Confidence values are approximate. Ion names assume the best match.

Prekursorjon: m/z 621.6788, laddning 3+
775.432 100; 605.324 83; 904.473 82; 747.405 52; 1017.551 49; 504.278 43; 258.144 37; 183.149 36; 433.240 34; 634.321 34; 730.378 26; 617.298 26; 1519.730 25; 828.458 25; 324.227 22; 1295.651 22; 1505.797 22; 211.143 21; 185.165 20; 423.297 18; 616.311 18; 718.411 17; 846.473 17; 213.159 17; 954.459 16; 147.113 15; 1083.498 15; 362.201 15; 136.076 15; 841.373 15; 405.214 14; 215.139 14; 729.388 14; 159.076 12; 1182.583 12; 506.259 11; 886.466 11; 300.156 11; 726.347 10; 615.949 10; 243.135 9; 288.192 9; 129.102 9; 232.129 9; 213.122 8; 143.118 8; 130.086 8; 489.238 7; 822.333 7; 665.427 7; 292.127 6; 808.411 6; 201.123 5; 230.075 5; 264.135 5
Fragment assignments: 147.11 (y_1), 362.20 (y_4), 433.24 (y_5), 504.28 (y_6), 605.32 (y_7), 718.41 (y_8), 775.43 (y_9), 904.47 (y_10), 1017.55 (y_11), 292.13 (b_2), 405.21 (b_3), 506.26 (b_4), 634.32 (b_5), 747.41 (b_6), 846.47 (b_7), 129.10 (y_1-H2O), 130.09 (y_1-NH3), 886.47 (y_10-H2O), 489.24 (b_4-NH3), 616.31 (b_5-H2O), 617.30 (b_5-NH3), 729.39 (b_6-H2O), 730.38 (b_6-NH3), 828.46 (b_7-H2O), 264.14 (a_2), 159.08 (int. GT), 185.17 (int. IV-CO), 213.16 (int. IV), 215.14 (int. LT), 243.14 (int. IE), 300.16 (int. IEG), 136.08 (Y immonium)
Candidate peptides:
#1 QYLTQIVIEGITAAGGTK, probability 0.99
Modified residues: none
Monoisotopic mass: 1862.0149 Da
Matched intensity: 70%
Taxon: Flavobacterium johnsoniae

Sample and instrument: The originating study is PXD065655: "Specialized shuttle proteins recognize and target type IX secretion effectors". Organism of origin: Flavobacterium johnsoniae. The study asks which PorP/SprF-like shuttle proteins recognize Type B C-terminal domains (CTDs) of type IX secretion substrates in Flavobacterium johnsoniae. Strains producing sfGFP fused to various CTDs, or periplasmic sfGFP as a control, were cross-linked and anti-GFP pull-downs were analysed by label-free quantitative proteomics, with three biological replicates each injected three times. The digestion used trypsin. The experiment used Q Exactive Plus as its mass spectrometer. Note that fragments of known charge are reported as if singly charged.